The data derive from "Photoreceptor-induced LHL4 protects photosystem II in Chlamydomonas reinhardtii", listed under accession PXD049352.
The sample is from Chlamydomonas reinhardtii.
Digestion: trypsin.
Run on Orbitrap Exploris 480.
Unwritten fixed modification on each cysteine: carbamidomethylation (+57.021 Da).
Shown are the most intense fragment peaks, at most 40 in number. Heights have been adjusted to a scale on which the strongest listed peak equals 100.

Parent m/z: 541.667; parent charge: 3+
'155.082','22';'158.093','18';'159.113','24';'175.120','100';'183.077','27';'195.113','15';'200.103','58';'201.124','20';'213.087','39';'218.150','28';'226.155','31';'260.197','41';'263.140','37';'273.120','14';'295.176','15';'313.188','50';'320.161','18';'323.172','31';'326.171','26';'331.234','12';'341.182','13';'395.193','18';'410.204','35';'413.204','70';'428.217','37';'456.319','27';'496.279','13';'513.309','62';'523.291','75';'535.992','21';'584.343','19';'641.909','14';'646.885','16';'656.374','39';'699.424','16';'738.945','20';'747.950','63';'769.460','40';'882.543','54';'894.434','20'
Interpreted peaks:
218.150,y2 +AK
331.234,y3 +L
641.909,y12^2
699.424,y13^2 +D
747.950,y14^2 +P
226.155,b2 +KP
341.182,b3 +D
646.885,b12^2
738.945,b14^2 +LA
201.124,y2-NH3
323.172,b3-H2O
523.291,b5-H2O
313.188,a3
535.992,prec-NH3^3
326.171,internal PDL
413.204,internal PDLS
Possible peptides: {"KPDLSDPVLKAKLAK": "very likely"}
Elemental formula: C74H131N19O21
Matched intensity: 39%
Backbone bonds with an ion: 6 of 14
Protein: Cytochrome b6-f complex subunit 4 (petD, P23230)
Taxon: Chlamydomonas reinhardtii
Residues whose order the peaks leave open: L4-K12